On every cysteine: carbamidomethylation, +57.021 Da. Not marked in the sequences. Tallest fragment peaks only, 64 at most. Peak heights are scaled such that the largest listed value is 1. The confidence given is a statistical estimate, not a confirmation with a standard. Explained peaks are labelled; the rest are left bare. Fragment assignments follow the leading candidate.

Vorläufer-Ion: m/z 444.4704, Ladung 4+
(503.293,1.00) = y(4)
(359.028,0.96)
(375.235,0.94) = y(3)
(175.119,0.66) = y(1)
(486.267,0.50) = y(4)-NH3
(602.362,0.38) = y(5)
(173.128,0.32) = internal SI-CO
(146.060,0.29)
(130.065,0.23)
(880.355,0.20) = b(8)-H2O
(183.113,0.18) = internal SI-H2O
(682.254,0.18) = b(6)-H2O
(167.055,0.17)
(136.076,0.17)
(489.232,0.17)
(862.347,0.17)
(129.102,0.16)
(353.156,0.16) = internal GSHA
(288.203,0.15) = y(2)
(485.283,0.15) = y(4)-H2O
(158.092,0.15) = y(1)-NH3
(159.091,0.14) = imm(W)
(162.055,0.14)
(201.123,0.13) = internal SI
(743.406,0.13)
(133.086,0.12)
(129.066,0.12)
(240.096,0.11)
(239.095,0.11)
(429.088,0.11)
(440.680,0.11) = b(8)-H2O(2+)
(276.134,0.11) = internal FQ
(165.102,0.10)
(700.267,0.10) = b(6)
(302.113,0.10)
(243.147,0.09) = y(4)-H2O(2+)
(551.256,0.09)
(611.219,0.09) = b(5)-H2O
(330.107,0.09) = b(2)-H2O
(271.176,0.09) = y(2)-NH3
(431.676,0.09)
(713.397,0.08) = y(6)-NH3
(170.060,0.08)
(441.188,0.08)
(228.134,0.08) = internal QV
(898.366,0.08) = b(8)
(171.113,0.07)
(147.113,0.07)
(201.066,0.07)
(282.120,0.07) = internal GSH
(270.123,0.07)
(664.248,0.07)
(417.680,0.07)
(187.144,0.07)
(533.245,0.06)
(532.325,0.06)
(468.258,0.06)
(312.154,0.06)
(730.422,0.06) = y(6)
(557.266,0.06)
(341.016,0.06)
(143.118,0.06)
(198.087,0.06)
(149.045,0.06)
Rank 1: EW(diox)GSHAPTFQVQSIR (85%)
Formula: C78H115N23O25; Matched intensity: 57%; Bonds covered: 8 of 14; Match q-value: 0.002; Protein: Beta-crystallin A4 (CRYBA4, P53673); Species: Homo sapiens; Neutral mass: 1773.852 Da

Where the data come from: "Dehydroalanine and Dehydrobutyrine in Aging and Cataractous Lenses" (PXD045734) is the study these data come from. The material is from Homo sapiens. Experimental condition: material: lens fiber cells; extract: urea-insoluble fraction; lens region: inner nucleus. The digest was prepared with trypsin. Acquisition details: instrument Q Exactive, fragmentation HCD.